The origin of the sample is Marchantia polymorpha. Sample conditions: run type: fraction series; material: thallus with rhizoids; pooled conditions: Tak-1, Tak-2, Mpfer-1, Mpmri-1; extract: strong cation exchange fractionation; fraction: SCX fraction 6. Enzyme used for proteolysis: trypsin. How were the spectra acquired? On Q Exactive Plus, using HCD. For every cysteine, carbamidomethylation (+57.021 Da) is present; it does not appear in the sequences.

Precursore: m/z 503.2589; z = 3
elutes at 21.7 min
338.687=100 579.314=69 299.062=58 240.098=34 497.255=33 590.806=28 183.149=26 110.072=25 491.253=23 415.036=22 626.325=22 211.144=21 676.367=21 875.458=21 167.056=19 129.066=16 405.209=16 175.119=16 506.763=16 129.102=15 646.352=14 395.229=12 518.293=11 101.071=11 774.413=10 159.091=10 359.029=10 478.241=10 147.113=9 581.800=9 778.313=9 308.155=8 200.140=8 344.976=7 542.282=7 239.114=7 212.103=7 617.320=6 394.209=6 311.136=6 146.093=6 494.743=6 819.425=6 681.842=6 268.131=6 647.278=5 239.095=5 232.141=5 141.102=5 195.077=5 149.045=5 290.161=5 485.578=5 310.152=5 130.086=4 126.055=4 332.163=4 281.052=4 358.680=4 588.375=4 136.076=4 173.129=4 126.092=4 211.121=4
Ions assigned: 175.119 [y1]; 405.209 [y3]; 518.293 [y4]; 646.352 [y5]; 774.413 [y6]; 875.458 [y7]; 506.763 [y8(2+)]; 542.282 [y9(2+)]; 590.806 [y10(2+)]; 394.209 [y10(3+)]; 626.325 [y11(2+)]; 581.800 [y10-H2O(2+)]; 617.320 [y11-H2O(2+)]; 681.842 [y12-NH3(2+)]; 239.114 [b2-H2O]; 240.098 [b2-NH3]; 310.152 [b3-H2O]; 311.136 [b3-NH3]; 478.241 [b5-H2O]; 308.155 [b6-H2O(2+)]; 358.680 [b7-H2O(2+)]; 101.071 [a1]; 497.255 [p-H2O(3+)]; 110.072 [immonium H]
ID: QQAPAHTQQLTER 99%
Modified residues: none; Theoretical neutral mass: 1506.7539 Da; Explained intensity: 37%; Backbone bonds with an ion: 10 of 12; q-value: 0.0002; Order not fixed by the main ion series: T11-E12